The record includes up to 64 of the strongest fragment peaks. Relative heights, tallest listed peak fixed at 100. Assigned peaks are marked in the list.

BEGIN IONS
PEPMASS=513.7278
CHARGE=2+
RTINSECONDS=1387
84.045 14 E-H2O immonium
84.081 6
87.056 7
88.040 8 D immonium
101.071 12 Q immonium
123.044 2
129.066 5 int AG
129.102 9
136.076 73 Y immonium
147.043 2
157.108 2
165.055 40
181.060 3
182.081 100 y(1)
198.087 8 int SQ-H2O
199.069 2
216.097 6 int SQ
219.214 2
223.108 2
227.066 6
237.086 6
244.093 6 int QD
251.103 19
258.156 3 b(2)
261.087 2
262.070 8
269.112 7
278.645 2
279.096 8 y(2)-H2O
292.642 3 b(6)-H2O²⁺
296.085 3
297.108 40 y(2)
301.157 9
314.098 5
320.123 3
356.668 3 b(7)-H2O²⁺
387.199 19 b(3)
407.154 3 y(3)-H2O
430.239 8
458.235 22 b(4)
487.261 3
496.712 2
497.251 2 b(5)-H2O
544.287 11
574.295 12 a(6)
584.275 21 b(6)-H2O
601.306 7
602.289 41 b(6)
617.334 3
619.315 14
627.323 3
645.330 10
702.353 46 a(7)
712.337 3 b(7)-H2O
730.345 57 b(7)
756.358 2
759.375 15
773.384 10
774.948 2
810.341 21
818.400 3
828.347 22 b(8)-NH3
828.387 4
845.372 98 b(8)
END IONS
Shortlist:
1. RTEAGSQDY (0.99)
Elemental formula: C41H63N13O18; Calculated monoisotopic mass: 1025.4414 Da; Explained intensity: 70%; Bonds covered: 6 of 8; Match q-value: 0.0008; Species: Homo sapiens; Observed mass: 1025.441 Da
Probably mixed in: RVSSNTNSY (2+), giving 269.11 y(2); 430.24 b(4); 544.29 b(5); 645.33 b(6); 759.38 b(7)

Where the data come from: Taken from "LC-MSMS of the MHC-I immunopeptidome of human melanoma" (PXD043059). Taxon: Homo sapiens. Keep in mind that nobody digested this sample with a protease before measuring it. Recorded on orbitrap.